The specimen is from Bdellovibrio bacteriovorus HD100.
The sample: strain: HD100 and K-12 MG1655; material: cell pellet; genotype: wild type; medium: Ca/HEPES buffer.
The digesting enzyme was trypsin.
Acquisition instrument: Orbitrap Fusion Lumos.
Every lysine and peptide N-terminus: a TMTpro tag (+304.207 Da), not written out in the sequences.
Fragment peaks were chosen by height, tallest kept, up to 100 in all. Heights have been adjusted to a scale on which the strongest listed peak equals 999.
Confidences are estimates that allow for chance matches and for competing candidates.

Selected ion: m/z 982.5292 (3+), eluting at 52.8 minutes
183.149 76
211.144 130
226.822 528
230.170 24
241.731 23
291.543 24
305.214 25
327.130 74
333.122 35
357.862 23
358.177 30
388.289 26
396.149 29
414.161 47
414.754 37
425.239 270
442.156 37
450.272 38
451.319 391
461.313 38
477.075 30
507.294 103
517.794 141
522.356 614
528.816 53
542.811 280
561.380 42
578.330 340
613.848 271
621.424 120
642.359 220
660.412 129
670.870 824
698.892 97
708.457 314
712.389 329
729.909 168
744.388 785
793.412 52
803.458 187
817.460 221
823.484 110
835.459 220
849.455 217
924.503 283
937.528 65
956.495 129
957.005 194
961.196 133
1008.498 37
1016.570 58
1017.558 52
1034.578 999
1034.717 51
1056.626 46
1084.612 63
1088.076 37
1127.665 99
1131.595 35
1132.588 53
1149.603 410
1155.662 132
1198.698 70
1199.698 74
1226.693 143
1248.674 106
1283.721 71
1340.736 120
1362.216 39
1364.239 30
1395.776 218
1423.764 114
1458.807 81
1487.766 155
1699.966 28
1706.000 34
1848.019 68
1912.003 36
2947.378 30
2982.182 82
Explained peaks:
451.32: y(1)
522.36: y(2)
621.42: y(3)
708.46: y(4)
823.48: y(5)
937.53: y(6)
1034.58: y(7)
517.79: y(7)(2+)
1149.60: y(8)
1248.67: y(9)
1458.81: y(11)
729.91: y(11)(2+)
461.31: b(1)
660.41: b(4)
414.75: b(6)(2+)
450.27: b(7)(2+)
507.29: b(9)(2+)
1084.61: b(10)
542.81: b(10)(2+)
1155.66: b(11)
578.33: b(11)(2+)
1226.69: b(12)
613.85: b(12)(2+)
1283.72: b(13)
642.36: b(13)(2+)
1340.74: b(14)
670.87: b(14)(2+)
1487.77: b(15)
744.39: b(15)(2+)
849.46: b(17)(2+)
1912.00: b(19)
956.50: b(19)(2+)
1016.57: y(7)-H2O
1017.56: y(7)-NH3
1131.60: y(8)-H2O
1132.59: y(8)-NH3
1423.76: b(15)-CH4SO
561.38: a(3)
1056.63: a(10)
1127.67: a(11)
1198.70: a(12)
961.20: p-CH4SO(3+)
183.15: internal PL-CO
211.14: internal PL
327.13: internal DPN
333.12: internal AGGM(ox)
358.18: internal M(ox)PL
414.16: internal PNDS
425.24: internal PLVD
442.16: internal DPND
305.21: intact tag
957.01: b(19)(2+)+i
1199.70: a(12)+i
Rank 1: RGAAPAAGGAAAGGM(ox)PLVDPNDSVAK
Confidence: near certain, 99%
PTMs: oxidation on M15
Chemical formula: C113[13C]14H211N33[15N]4O40S
Monoisotopic mass: 2944.5686 Da
Precursor error: -1.0 ppm
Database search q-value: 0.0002
Protein match: High-potential iron-sulfur protein (Bd1802, Q6MM43)
Precursor neutral mass: 2944.566 Da